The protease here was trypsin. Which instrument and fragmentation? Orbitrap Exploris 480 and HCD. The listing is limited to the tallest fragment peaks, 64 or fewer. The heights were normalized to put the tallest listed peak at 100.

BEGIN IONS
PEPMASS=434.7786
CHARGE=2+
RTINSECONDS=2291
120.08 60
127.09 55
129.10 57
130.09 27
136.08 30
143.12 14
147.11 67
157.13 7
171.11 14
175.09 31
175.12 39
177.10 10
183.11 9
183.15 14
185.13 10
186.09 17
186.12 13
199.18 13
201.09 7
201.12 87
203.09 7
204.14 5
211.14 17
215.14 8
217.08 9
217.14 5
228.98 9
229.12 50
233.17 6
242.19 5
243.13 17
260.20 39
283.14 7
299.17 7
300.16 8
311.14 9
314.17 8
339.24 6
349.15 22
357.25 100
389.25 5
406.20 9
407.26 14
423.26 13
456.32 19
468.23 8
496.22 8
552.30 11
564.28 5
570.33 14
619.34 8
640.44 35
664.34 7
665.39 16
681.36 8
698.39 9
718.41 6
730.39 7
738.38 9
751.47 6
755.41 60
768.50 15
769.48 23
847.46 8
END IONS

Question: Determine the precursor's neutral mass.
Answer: (m/z − 1.00728) × 2 = 867.543 Da.

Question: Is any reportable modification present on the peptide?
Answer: No, none.

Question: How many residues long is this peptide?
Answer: 8 residues in total.

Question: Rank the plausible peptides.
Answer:
1) VEAIVPLK (confident)

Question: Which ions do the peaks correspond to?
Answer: y1-18 at 129.10, y1-17 at 130.09, y1 at 147.11, a2 at 201.12, b2 at 229.12, y2-18 at 242.19, y2 at 260.20, b3 at 300.16, EAI internal at 314.17, y3-18 at 339.24, y3 at 357.25, y4 at 456.32, y6 at 640.44, y7-18 at 751.47, y7 at 769.48